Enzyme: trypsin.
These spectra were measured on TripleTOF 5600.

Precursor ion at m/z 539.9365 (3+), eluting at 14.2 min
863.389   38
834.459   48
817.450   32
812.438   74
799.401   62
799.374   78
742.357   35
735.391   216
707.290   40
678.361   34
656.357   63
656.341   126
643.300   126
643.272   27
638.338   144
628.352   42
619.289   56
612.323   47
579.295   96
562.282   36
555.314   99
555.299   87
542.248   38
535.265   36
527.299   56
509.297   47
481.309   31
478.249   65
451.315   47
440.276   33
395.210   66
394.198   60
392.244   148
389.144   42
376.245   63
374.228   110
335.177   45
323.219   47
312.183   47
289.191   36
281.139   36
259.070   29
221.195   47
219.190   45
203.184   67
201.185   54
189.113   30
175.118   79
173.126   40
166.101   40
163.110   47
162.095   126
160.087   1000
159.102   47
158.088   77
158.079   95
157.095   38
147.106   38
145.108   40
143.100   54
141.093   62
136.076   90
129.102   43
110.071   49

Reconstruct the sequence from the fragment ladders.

A precursor at m/z 539.9365 with charge 3+ means a neutral mass of 1616.788 Da.

We read the y series from the C-terminus, starting from water plus a proton (19.018):
y1 175.118: +156.100 = R
y2 312.183: +137.065 = H
y? 707.290: +395.107 = a gap of unknown composition
y? 863.389: +156.099 = possibly R, or G + V (order not shown)
Remaining mass between the last y ion and MH+: 754.41 = a gap of unknown composition

b series | from N-terminus | start H+ (1.007):
b1 392.244: +391.237 = S with the terminal +304.21
b2 555.314: +163.070 = Y
b3 656.357: +101.043 = T
b5 812.438: +156.081 = possibly G + V (order not shown)

From b 656.357, y 863.389 and the neutral mass: 99.06 = V
From b 812.438, y 863.389 and the neutral mass: 57.02 = G
From b 812.438, y 707.290 and the neutral mass: 99.07 = V

That gives [+304.2054]-SYTVGV{395.107}HR; these steps do not settle the rest.

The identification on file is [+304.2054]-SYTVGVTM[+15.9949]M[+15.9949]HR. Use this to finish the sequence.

TM[+15.9949]M[+15.9949] accounts for the 395.107 gap (calc. 395.118).
The peptide's calculated mass is 1616.796 Da.

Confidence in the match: 0.99
Explained peaks:
110.07 → imm H
136.08 → imm Y
175.12 → y1
312.18 → y2
392.24 → b1
542.25 → y4-CH4SO
555.31 → b2
628.35 → a3
638.34 → b3-H2O
643.30 → y5-CH4SO
656.36 → b3
707.29 → y5
812.44 → b5
863.39 → y7